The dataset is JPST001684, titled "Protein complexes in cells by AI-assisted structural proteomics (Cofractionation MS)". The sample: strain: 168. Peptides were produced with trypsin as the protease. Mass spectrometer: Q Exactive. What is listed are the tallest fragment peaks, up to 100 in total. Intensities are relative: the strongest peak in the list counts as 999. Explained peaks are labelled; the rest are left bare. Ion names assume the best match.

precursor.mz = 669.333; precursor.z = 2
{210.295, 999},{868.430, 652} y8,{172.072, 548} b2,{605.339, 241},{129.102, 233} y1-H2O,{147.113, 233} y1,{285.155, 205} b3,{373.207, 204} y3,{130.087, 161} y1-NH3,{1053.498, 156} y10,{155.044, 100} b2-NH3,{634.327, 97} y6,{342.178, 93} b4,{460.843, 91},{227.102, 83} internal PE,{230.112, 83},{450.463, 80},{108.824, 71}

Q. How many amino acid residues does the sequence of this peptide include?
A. Residues: 13.

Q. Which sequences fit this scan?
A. GNIGQPHGGFPEK
P(correct): 99%

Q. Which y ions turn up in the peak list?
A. y1, y3, y6, y8 and y10.

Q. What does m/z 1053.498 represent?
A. The ion at m/z 1053.498 is y10, corresponding to the last 10 residues (GQPHGGFPEK), charge 1+.